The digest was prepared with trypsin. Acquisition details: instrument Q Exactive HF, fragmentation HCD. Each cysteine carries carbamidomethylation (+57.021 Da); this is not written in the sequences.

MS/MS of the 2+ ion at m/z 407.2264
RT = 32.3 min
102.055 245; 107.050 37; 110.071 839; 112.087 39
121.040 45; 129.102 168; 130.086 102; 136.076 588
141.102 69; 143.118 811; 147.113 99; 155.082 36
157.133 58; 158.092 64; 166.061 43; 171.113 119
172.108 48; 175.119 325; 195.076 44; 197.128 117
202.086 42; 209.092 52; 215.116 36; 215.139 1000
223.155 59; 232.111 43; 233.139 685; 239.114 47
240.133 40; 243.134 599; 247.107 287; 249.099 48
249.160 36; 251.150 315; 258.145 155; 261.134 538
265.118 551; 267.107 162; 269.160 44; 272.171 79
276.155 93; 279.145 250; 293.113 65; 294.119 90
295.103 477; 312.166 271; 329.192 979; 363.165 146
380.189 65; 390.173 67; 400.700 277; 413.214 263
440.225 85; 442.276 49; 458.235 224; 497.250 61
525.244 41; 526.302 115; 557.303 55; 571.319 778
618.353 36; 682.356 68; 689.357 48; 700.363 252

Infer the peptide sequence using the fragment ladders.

The precursor has m/z 407.2264 and charge 2+, which gives a neutral mass of 812.438 Da.

Take water plus a proton (19.018) as the start and read the y series from the C-terminus:
y1 175.119: +156.101 = R
y3 329.192: +154.073 = possibly G + P
y4 458.235: +129.043 = E
y5 571.319: +113.084 = L/I
y6 700.363: +129.044 = E
The gap from the last y ion to the whole peptide (MH+) is 113.08, which corresponds to L/I

From these steps alone: LELE[154.073 Da]R. Each L may be isoleucine.

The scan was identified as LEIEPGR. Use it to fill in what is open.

154.073 = PG (calculated 154.074)
The whole peptide comes to 812.439 Da, against 812.438 measured.

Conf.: 99%
Annotated peaks: {"a2": 215.139, "y3": 329.192, "y5": 571.319, "b2": 243.134, "y1": 175.119, "y3-17": 312.166, "y6": 700.363, "imm E": 102.055, "y4": 458.235, "y4-18": 440.225, "y6-18": 682.356, "y1-17": 158.092, "imm R-17": 112.087, "y2-17": 215.116}